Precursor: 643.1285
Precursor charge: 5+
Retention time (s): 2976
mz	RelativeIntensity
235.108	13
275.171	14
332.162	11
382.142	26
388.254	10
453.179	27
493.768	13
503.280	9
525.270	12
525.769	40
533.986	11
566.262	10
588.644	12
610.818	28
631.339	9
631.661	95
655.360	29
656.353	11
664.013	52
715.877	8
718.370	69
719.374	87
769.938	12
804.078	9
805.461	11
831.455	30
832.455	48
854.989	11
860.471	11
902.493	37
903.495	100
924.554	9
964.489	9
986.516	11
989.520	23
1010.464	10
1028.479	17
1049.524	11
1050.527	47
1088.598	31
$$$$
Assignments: 631.66 [b17+++]; 664.01 [b18+++]; 655.36 [y5+]; 1028.48 [y8+]; 275.17 [y2+]; 588.64 [b16+++]; 986.52 [b18-H2O++]; 1010.46 [y8-H2O+]; 964.49 [y8-CH4SO+]; 804.08 [b22+++]
Possible peptides:
1. VLM[Oxidation]GRVPDRGGRPNEIEPPPPEM[Oxidation]PPWQK (prob. 90%)
Mods: oxidation on M3 and oxidation on M23
Formula: C141H223N41O41S2
Intensity explained: 25%
Backbone bonds with an ion: 7 of 27
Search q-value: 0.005
Residues whose order the peaks leave open: V1-I16, P21-E22, P24-W26, Q27-K28
Looks chimeric with: SFM[Oxidation]ALSQDIQK/2 at m/z 642.32, with 235.11 [b2+]; 382.14 [b3+]; 388.25 [y3+]; 453.18 [b4+]; 503.28 [y4+]; 566.26 [b5+]; 631.34 [y5+]; 718.37 [y6+]; 831.46 [y7+]; 902.49 [y8+]; 1049.52 [y9+]

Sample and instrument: The sample was obtained from Mus musculus. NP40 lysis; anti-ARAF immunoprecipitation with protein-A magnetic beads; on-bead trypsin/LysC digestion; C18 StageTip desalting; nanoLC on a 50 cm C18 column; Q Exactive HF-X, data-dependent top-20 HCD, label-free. Recorded for this sample: strain: NRAS-mutated mouse melanoma cells; material: cultured melanoma cells; medium: HAM F-12 with 10% fetal bovine serum; extract: anti-ARAF immunoprecipitation, on-bead tryptic digest. Protease used: trypsin. Instrument and fragmentation method: Q Exactive HF-X, HCD.